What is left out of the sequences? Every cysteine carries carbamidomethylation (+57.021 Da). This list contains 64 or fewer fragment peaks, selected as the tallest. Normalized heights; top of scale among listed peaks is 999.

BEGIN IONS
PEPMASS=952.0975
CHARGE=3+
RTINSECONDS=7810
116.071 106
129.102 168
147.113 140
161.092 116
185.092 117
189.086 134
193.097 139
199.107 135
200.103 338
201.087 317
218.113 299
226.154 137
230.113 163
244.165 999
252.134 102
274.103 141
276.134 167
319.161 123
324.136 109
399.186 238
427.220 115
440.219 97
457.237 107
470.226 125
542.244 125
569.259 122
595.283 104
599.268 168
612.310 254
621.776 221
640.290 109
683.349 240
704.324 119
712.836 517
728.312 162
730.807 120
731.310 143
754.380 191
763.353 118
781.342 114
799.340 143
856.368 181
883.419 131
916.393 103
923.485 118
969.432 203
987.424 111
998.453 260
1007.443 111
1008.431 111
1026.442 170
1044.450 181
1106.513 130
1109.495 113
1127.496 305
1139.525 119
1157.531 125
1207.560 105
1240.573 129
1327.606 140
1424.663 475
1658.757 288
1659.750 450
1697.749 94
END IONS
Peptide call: STPTAEAEEAGIGDTPSLEDEAAGHVTQA
How sure: secure, 99%
Next best: none
Calculated mass: 2853.2788 Da
Error: -2.9 ppm
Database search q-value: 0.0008
Measured neutral mass: 2853.271 Da
Stretches of unproven order: S1-T2, P3-E9, G13-D14, G24-V26, Q28-A29
Explained peaks: {"y(2)": 218.11, "y(3)": 319.16, "y(6)": 612.31, "y(7)": 683.35, "y(8)": 754.38, "y(9)": 883.42, "y(10)": 998.45, "y(11)": 1127.50, "y(12)": 1240.57, "y(13)": 1327.61, "y(14)": 1424.66, "y(14)^2": 712.84, "y(15)^2": 763.35, "y(17)": 1697.75, "b(2)": 189.09, "b(9)": 916.39, "b(10)": 987.42, "b(11)": 1044.45, "b(12)": 1157.53, "y(2)-18": 200.10, "y(2)-17": 201.09, "y(6)-17": 595.28, "y(11)-18": 1109.50, "y(14)-17^2": 704.32, "b(5)-18": 440.22, "b(6)-18": 569.26, "b(7)-18": 640.29, "b(11)-18": 1026.44, "b(12)-18": 1139.53, "a(2)": 161.09, "int PS": 185.09, "int TP": 199.11, "int TQ": 230.11, "int GDT": 274.10, "int PTAE": 399.19, "int PSLE": 427.22, "int PTAEA": 470.23, "int PSLED": 542.24, "int PTAEAE": 599.27}

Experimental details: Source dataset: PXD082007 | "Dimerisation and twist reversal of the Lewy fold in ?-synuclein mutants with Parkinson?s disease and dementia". Sampled organism(s): Homo sapiens. Sample details: material: brain; extract: sarkosyl-insoluble fraction; method: label-free LC-MS/MS, Q Exactive Plus. Digestion protease: trypsin. Frag. method: HCD.